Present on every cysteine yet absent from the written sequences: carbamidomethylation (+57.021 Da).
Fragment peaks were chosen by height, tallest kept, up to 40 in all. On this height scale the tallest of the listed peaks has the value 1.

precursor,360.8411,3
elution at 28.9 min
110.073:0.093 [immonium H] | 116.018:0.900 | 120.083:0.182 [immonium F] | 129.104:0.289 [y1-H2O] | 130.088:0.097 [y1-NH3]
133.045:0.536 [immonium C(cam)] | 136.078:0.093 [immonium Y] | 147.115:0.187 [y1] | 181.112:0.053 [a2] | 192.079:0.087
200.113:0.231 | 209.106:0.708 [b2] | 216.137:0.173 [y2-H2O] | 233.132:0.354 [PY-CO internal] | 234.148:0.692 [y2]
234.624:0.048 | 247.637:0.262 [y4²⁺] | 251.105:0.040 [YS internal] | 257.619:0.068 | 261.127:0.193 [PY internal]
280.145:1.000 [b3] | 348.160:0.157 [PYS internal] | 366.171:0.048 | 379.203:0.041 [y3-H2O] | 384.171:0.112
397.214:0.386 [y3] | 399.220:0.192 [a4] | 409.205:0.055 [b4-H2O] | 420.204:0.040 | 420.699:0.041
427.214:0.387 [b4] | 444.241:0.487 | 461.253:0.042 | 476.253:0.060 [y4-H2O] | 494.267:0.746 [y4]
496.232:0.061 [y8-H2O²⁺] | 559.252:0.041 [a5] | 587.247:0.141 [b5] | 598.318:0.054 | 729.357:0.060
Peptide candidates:
  AHAFCPYSK [secure]
Mods: only the fixed ones
Formula: C49H69N13O13S
Theoretical neutral mass: 1079.4859 Da
Bonds covered: 7 of 8
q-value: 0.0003
Observed mass: 1079.501 Da
Order not fixed by the main ion series: A1-H2

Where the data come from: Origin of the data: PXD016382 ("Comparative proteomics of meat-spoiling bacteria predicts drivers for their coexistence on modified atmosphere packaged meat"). Sample conditions: material: bacterial cells; medium: meat simulation medium; time: exponential growth phase. Peptides were produced with trypsin as the protease. Fragmentation was carried out by HCD, with Q Exactive HF-X as the instrument.